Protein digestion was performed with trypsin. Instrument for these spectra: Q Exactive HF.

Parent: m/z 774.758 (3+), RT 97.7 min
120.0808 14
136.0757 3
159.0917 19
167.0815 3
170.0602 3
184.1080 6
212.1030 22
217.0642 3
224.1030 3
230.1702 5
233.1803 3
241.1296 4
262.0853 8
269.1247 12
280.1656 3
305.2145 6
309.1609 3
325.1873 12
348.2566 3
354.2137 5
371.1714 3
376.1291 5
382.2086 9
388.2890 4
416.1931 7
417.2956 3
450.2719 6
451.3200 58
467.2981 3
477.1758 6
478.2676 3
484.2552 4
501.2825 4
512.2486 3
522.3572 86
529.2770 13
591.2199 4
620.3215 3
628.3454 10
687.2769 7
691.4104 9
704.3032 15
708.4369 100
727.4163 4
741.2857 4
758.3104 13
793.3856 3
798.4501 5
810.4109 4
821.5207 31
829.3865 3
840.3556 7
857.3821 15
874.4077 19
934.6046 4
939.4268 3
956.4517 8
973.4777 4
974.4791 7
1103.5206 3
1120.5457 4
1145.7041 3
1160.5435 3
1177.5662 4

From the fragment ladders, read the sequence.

The precursor, m/z 774.758 with charge state 3+, has neutral mass 2321.252 Da.

y series, reading in from the C-terminus, initial value water plus a proton (19.018):
y1 451.3200: +432.3022 = K(+304.21)
y2 522.3572: +71.0372 = A
y3 708.4369: +186.0797 = W
y4 821.5207: +113.0838 = L/I
y5 934.6046: +113.0839 = L/I
y7 1145.7041: +211.0995 = possibly N + P
Step from the last y ion to MH+: 1176.56 = residues not identified by this step

Stepping through the b ions from the N-terminus, beginning from a proton (1.007):
b2 262.0853: +261.0780 = possibly C(+57.02) + T, or M(+15.99) + N
b3 376.1291: +114.0438 = N
b4 477.1758: +101.0467 = T
b5 591.2199: +114.0441 = N
b6 704.3032: +113.0833 = L/I
b8 874.4077: +170.1045 = possibly A + V, or G + L/I
b9 973.4777: +99.0700 = V
b10 1120.5457: +147.0680 = F
b11 1177.5662: +57.0205 = G

Partial sequence: (261.0780 Da)NTNL(170.1045 Da)VFG(211.0995 Da)LLWAK(+304.21). L stands for leucine or isoleucine, which have the same mass.

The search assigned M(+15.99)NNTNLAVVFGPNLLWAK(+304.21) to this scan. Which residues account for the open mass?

The gap of 261.0780 is M(+15.99)N, calculated 261.078.
The gap of 170.1045 is AV, calculated 170.106.
The gap of 211.0995 is PN, calculated 211.096.
Peptide mass: 2321.253 Da (calculated).

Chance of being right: 98%
Matched peaks:
  120.08 immonium F
  159.09 immonium W
  184.11 internal-PN-CO
  212.10 internal-PN
  262.09 b2
  269.12 internal-GPN
  305.21 cleaved tag
  325.19 internal-PNL
  376.13 b3
  382.21 internal-GPNL
  416.19 internal-FGPN
  451.32 y1
  477.18 b4
  522.36 y2
  591.22 b5
  687.28 b6-NH3
  691.41 y3-NH3
  704.30 b6
  708.44 y3
  758.31 b7-NH3
  810.41 b8-CH4SO
  821.52 y4
  857.38 b8-NH3
  874.41 b8
  934.60 y5
  956.45 b9-NH3
  973.48 b9
  1103.52 b10-NH3
  1120.55 b10
  1145.70 y7
  1160.54 b11-NH3
  1177.57 b11